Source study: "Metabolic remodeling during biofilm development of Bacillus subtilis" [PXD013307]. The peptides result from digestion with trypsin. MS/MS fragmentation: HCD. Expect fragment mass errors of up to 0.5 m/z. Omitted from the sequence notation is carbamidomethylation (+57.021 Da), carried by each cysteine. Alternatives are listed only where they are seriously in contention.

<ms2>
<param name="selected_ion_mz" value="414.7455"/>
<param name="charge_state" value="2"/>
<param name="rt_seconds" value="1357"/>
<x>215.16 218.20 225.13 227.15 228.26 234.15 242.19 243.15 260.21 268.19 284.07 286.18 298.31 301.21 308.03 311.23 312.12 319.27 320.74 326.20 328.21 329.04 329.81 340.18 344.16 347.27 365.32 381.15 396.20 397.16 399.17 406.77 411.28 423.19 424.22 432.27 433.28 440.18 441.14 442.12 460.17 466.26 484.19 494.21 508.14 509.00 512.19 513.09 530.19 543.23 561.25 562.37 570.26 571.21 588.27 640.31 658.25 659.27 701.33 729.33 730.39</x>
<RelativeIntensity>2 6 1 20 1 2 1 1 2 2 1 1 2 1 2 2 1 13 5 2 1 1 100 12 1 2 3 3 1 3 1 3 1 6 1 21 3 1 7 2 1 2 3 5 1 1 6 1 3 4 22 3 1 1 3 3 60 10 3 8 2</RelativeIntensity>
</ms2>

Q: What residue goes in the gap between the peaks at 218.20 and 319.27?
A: The observed gap, 101.07, agrees with the residue mass of threonine (T), 101.05.

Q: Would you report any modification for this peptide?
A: No, nothing to report.

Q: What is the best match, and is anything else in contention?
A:
  VAPELTAK (confidence 99%)

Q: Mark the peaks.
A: 218.20 [y2] | 268.19 [b3] | 319.27 [y3] | 329.81 [y6++] | 365.32 [y7++] | 397.16 [b4] | 432.27 [y4] | 433.28 [y4 13C] | 543.23 [y5-H2O] | 561.25 [y5] | 562.37 [y5 13C] | 640.31 [y6-H2O] | 658.25 [y6] | 659.27 [y6 13C] | 729.33 [y7] | 730.39 [y7 13C]